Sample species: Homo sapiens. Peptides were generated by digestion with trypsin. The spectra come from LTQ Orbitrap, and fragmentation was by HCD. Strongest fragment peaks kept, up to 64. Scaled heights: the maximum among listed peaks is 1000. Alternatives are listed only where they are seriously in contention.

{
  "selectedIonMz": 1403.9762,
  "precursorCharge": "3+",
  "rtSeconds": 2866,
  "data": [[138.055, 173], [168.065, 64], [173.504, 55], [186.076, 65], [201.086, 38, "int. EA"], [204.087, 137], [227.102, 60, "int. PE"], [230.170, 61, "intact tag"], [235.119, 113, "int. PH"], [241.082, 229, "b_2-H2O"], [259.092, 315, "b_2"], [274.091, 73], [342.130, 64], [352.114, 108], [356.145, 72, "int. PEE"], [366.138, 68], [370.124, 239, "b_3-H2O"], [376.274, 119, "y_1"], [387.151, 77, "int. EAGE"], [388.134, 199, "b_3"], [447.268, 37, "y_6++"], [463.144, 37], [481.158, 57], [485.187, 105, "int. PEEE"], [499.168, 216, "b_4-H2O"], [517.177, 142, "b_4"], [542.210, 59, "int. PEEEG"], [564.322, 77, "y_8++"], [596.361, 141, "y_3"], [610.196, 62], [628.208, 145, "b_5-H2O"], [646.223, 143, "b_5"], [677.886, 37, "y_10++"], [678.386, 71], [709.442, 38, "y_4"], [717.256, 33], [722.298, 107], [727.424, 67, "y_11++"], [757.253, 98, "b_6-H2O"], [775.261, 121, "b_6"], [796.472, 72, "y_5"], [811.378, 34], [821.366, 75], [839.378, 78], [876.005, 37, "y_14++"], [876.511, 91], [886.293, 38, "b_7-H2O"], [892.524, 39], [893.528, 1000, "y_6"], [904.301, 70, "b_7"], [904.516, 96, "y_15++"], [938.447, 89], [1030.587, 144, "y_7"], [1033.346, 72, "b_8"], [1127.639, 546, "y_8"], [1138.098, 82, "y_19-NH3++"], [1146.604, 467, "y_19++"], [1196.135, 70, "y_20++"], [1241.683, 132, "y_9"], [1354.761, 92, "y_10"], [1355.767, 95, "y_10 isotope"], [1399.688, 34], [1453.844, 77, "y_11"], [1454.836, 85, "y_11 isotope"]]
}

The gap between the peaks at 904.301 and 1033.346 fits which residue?
The observed gap, 129.045, agrees with the residue mass of glutamate (E), 129.043.

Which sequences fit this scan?
EEEEEEEEEAEAGEEAVPEEEGPTVVLNPHPSLGYK(+229.16), secure, 99%